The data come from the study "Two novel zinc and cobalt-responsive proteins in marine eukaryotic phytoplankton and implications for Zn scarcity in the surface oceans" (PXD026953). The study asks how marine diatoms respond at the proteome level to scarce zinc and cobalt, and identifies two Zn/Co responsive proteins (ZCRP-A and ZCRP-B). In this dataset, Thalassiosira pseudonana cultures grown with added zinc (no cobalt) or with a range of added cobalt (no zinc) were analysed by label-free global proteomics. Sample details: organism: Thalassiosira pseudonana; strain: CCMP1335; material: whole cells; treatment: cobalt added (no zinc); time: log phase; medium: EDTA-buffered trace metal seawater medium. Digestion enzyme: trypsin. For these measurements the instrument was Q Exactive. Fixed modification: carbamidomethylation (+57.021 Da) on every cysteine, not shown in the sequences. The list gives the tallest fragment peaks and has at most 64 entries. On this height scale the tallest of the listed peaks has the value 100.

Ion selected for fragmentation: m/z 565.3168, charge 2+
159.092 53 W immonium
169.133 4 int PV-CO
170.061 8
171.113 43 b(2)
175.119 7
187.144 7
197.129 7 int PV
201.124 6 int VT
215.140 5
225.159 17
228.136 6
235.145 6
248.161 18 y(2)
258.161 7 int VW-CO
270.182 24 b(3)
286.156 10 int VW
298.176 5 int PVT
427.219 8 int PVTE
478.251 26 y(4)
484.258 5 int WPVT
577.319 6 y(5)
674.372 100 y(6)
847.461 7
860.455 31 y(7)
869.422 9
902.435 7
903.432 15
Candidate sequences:
  GLVWPVTETK (prob. 99%)
Mods: none; Formula: C53H84N12O15; Calculated mass: 1128.6179 Da; Intensity explained: 80%; Cleavages seen: 6 of 9; Protein: very-long-chain (3R)-3-hydroxyacyl-CoA dehydratase (THAPS_6781, B5YMG6); Neutral mass: 1128.619 Da